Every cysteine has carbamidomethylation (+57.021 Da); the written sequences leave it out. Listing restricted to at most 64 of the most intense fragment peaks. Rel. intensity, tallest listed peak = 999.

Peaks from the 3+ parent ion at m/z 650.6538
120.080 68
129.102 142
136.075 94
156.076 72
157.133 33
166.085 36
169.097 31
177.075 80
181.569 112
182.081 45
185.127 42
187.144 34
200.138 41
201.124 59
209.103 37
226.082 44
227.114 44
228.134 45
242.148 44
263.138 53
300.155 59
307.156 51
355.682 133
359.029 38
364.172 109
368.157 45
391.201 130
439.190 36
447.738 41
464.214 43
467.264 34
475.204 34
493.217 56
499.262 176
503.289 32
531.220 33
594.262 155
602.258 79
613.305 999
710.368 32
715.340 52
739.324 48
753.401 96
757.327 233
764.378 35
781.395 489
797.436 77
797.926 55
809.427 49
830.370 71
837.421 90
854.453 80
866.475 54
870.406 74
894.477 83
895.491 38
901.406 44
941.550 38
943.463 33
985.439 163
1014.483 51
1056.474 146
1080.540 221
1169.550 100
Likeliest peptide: RNIDNPALADIYTEHAH
Confidence: near certain
Monoisotopic mass: 1948.9391 Da | Precursor error: +0.2 ppm | Matched intensity: 70% | Backbone bonds with an ion: 13 of 16 | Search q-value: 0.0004 | Source protein: WD repeat-containing protein 1 (WDR1, O75083) | Organism: Homo sapiens | Termini: one end was not made by the enzyme
Fragment assignments: 136.08: imm Y, 156.08: y1, 157.13: internal AL-CO, 169.10: internal PA, 185.13: internal AL, 200.14: internal NI-CO, 209.10: y2-H2O, 227.11: y2, 228.13: internal NI, 300.16: internal LAD, 307.16: b5^2+, 355.68: b6^2+, 364.17: y3, 368.16: internal TEH, 391.20: b7^2+, 439.19: internal TEHA, 447.74: b8^2+, 475.20: y4-H2O, 493.22: y4, 499.26: b4, 531.22: internal YTEH, 594.26: y5, 613.31: b5, 753.40: a7, 757.33: y6, 781.40: b7, 870.41: y7, 894.48: b8, 985.44: y8, 1056.47: y9, 1080.54: b10, 1169.55: y10

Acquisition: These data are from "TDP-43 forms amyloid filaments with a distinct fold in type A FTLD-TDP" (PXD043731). Taxon: Homo sapiens. Enzyme: chymotrypsin. Instrument: Orbitrap Eclipse (fragmentation by HCD).